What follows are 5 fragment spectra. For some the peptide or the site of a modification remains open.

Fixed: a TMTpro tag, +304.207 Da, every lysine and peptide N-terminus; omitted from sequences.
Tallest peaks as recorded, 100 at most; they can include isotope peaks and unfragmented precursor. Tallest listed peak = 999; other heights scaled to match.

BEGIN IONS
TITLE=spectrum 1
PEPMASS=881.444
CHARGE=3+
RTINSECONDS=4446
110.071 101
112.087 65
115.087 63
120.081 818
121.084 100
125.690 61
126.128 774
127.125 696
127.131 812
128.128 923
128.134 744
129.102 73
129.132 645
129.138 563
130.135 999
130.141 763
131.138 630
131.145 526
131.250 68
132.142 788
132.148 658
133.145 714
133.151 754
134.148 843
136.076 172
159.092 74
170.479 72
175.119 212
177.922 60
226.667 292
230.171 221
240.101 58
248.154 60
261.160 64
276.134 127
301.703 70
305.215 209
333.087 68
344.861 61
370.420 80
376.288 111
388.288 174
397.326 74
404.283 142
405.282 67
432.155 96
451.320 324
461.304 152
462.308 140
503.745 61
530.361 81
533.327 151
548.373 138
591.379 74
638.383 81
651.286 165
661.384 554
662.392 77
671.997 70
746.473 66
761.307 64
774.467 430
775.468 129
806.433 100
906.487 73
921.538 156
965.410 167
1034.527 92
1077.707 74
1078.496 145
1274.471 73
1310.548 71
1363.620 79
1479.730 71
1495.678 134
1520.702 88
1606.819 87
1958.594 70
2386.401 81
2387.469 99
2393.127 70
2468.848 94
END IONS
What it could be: {"VEQLFQVMN[Deamidated]GILAQDSACSQR": "90%"}
Modifications: deamidation on N9
Protein match: DNA-dependent protein kinase catalytic subunit (PRKDC, P78527)
Order not fixed by the main ion series: Q6-M8, N9-I11, A13-D15, S16-Q20
Interpreted peaks: 175.119 -> y1; 651.286 -> y6; 965.410 -> y9; 1078.496 -> y10; 1363.620 -> y13; 404.283 -> b1; 533.327 -> b2; 661.384 -> b3; 774.467 -> b4; 921.538 -> b5; 376.288 -> a1; 746.473 -> a4; 112.087 -> immonium R-NH3; 120.081 -> immonium F; 305.215 -> whole tag; 126.128 -> reporter; 127.125 -> reporter; 127.131 -> reporter; 128.128 -> reporter; 128.134 -> reporter; 129.132 -> reporter; 129.138 -> reporter; 130.135 -> reporter; 130.141 -> reporter; 131.138 -> reporter; 131.145 -> reporter; 132.142 -> reporter; 132.148 -> reporter; 133.145 -> reporter; 133.151 -> reporter; 134.148 -> reporter; 121.084 -> immonium F M+1; 405.282 -> b1 M+1; 662.392 -> b3 M+1; 775.468 -> b4 M+1

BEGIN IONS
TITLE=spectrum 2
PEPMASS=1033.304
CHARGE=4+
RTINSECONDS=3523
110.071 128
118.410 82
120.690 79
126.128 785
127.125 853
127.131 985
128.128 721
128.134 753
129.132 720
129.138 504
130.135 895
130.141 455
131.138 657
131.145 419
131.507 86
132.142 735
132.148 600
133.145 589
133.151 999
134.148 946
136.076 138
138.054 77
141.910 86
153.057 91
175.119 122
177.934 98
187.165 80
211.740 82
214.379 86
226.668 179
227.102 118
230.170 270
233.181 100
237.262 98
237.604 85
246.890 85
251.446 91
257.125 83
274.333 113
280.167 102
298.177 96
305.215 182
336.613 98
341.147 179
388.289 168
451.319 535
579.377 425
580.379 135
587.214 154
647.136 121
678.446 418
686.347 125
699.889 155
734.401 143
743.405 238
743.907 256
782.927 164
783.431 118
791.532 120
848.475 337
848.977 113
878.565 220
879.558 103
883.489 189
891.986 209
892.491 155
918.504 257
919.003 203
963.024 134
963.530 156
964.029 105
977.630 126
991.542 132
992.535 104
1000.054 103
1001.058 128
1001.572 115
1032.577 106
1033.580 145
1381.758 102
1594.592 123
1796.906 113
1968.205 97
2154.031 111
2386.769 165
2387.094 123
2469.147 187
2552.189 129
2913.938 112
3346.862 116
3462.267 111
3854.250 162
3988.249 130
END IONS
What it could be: {"KTQEDTSSPLSAAGQPENMDSQQLVSLVQK picked at isotope +1": "75%", "KTQEDTSSPLSAAGQPEN[Deamidated]MDSQQLVSLVQK": "5%"}
A deamidated peptide is hard to tell from a heavier isotope of the unmodified one.
Protein match: Transformation/transcription domain-associated protein (TRRAP, Q9Y4A5)
Interpreted peaks (best match): 451.319 -> y1; 579.377 -> y2; 678.446 -> y3; 791.532 -> y4; 878.565 -> y5; 977.630 -> y6; 699.889 -> b7^2; 743.405 -> b8^2; 848.475 -> b10^2; 891.986 -> b11^2; 963.024 -> b13^2; 991.542 -> b14^2; 734.401 -> b8-H2O^2; 782.927 -> b9-H2O^2; 918.504 -> b12-H2O^2; 227.102 -> int(PE); 257.125 -> int(QQ); 280.167 -> int(SPL-H2O); 298.177 -> int(SPL); 341.147 -> int(PEN); 587.214 -> int(PENMD); 305.215 -> whole tag; 126.128 -> reporter; 127.125 -> reporter; 127.131 -> reporter; 128.128 -> reporter; 128.134 -> reporter; 129.132 -> reporter; 129.138 -> reporter; 130.135 -> reporter; 130.141 -> reporter; 131.138 -> reporter; 131.145 -> reporter; 132.142 -> reporter; 132.148 -> reporter; 133.145 -> reporter; 133.151 -> reporter; 134.148 -> reporter; 580.379 -> y2 M+1; 743.907 -> b8^2 M+1; 783.431 -> b9-H2O^2 M+1; 848.977 -> b10^2 M+1; 892.491 -> b11^2 M+1; 919.003 -> b12-H2O^2 M+1; 963.530 -> b13^2 M+1; 964.029 -> b13^2 M+2

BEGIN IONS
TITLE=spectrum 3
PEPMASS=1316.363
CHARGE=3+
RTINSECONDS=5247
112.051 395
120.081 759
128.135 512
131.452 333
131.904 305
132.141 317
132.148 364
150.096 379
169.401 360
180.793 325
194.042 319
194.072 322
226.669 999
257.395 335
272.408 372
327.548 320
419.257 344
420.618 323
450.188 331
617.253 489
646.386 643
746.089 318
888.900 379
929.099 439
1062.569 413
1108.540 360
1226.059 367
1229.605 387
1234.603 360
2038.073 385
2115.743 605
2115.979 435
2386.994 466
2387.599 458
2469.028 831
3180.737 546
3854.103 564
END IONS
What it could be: {"NLNYDTFGLAVPSTLPAGPEIGPSPAPPYGLFVGGR picked at isotope +1": "60%"}
Interpreted peaks: 1062.569 -> y10; 419.257 -> b1; 646.386 -> b3; 1229.605 -> b8; 120.081 -> immonium F; 128.135 -> reporter; 132.141 -> reporter; 132.148 -> reporter

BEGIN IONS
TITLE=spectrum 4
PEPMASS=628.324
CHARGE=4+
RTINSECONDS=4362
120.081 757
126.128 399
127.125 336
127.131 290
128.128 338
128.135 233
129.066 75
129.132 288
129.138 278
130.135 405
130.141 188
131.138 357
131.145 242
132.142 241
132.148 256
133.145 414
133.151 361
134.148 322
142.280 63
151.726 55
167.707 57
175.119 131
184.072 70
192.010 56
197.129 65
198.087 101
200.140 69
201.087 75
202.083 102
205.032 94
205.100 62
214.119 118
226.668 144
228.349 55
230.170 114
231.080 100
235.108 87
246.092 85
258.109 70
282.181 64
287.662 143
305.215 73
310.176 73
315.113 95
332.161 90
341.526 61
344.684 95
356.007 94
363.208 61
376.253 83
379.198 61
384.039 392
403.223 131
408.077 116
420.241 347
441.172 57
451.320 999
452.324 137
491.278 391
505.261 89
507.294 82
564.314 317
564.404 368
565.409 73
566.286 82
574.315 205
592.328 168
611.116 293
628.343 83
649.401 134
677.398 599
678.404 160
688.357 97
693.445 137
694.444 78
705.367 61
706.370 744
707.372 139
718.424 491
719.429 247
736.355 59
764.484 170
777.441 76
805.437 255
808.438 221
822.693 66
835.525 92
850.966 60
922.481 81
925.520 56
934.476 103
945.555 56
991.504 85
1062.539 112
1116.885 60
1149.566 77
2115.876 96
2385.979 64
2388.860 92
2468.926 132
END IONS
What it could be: {"N[Deamidated]ATNVEQSFMTM[Oxidation]AAEIK": "50%", "N[Deamidated]ATNVEQSFM[Oxidation]TMAAEIK": "45%"}
Same sequence; the site is what is uncertain.
Protein match: Ras-related protein Rab-1A (RAB1A, P62820)
Interpreted peaks (best match): 451.320 -> y1; 564.404 -> y2; 693.445 -> y3; 764.484 -> y4; 835.525 -> y5; 420.241 -> b1; 491.278 -> b2; 592.328 -> b3; 706.370 -> b4; 805.437 -> b5; 934.476 -> b6; 1062.539 -> b7; 1149.566 -> b8; 574.315 -> b3-H2O; 688.357 -> b4-H2O; 777.441 -> a5; 201.087 -> int(AE); 214.119 -> int(NV); 235.108 -> int(SF); 258.109 -> int(EQ); 120.081 -> immonium F; 305.215 -> whole tag; 126.128 -> reporter; 127.125 -> reporter; 127.131 -> reporter; 128.128 -> reporter; 128.135 -> reporter; 129.132 -> reporter; 129.138 -> reporter; 130.135 -> reporter; 130.141 -> reporter; 131.138 -> reporter; 131.145 -> reporter; 132.142 -> reporter; 132.148 -> reporter; 133.145 -> reporter; 133.151 -> reporter; 134.148 -> reporter; 452.324 -> y1 M+1; 565.409 -> y2 M+1; 694.444 -> y3 M+1; 707.372 -> b4 M+1

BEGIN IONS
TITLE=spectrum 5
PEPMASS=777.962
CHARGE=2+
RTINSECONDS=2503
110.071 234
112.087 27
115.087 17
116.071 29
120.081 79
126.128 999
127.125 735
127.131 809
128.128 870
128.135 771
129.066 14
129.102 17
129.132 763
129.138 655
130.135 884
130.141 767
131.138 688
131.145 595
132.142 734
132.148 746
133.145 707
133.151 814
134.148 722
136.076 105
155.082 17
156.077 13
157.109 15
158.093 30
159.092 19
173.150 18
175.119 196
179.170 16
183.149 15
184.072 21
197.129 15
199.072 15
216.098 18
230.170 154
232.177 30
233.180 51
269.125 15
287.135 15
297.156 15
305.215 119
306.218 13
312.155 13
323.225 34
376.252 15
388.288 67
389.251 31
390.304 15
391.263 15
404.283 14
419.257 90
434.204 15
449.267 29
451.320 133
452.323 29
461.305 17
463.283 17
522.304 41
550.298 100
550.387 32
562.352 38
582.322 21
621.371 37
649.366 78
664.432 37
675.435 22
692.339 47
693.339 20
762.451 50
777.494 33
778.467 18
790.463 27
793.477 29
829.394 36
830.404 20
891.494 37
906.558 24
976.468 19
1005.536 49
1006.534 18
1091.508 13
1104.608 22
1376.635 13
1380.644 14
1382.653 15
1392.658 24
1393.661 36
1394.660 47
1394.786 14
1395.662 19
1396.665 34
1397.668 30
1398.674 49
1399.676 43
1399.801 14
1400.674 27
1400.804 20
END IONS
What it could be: {"NMVLENVK": "99%"}
Modifications: only the fixed ones
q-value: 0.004
Protein match: Small nuclear ribonucleoprotein Sm D2 (SNRPD2, P62316)
Order not fixed by the main ion series: none
Interpreted peaks: 451.320 -> y1; 550.387 -> y2; 664.432 -> y3; 793.477 -> y4; 906.558 -> y5; 419.257 -> b1; 550.298 -> b2; 649.366 -> b3; 762.451 -> b4; 891.494 -> b5; 1005.536 -> b6; 1104.608 -> b7; 391.263 -> a1; 522.304 -> a2; 621.371 -> a3; 305.215 -> whole tag; 126.128 -> reporter; 127.125 -> reporter; 127.131 -> reporter; 128.128 -> reporter; 128.135 -> reporter; 129.132 -> reporter; 129.138 -> reporter; 130.135 -> reporter; 130.141 -> reporter; 131.138 -> reporter; 131.145 -> reporter; 132.142 -> reporter; 132.148 -> reporter; 133.145 -> reporter; 133.151 -> reporter; 134.148 -> reporter; 306.218 -> whole tag M+1; 452.323 -> y1 M+1; 1006.534 -> b6 M+1

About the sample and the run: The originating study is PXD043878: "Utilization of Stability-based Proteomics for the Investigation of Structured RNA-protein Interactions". In terms of species, the sample is from Homo sapiens. The sample: strain: LNCaP; material: nuclear lysate. enzyme=trypsin. Acquired on Orbitrap Exploris 480 with HCD.